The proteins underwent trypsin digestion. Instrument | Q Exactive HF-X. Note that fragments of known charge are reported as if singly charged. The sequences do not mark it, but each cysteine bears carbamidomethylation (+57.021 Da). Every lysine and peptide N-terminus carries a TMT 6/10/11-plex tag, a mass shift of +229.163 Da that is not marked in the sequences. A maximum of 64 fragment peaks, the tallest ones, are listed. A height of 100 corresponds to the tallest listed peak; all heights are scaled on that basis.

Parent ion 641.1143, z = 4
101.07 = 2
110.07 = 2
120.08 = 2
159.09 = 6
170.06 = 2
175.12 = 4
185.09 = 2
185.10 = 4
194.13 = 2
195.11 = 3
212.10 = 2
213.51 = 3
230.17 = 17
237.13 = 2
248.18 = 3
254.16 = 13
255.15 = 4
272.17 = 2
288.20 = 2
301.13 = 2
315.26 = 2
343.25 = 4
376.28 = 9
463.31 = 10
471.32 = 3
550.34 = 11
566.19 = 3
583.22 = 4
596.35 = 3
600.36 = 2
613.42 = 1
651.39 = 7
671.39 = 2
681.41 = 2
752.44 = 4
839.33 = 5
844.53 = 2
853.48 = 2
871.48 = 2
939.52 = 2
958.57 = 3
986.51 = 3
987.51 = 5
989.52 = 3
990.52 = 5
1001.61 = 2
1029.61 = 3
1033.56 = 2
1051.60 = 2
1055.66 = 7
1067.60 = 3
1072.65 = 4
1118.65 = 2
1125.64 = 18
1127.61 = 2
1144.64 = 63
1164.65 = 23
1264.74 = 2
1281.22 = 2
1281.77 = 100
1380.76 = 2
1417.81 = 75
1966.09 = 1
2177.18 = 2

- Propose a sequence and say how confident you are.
  QKENADPRPPVQFPNLPR [confident]

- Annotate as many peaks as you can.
  imm(Q) 101.07 | imm(F) 120.08 | y1 175.12 | whole tag 230.17 | y2-18 254.16 | y2-17 255.15 | y2 272.17 | y5 596.35 | b3 844.53 | y7 871.48 | b4 958.57 | a5 1001.61 | b5 1029.61 | y9 1067.60 | b6-17 1127.61 | b6 1144.64 | y10 1164.65 | parent^2 1281.22 | b8-17 1380.76 | y12 1417.81 | b13 1966.09 | b15 2177.18

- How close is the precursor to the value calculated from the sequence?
  The mass error is 0.0 ppm, as the calculated m/z is 641.1143.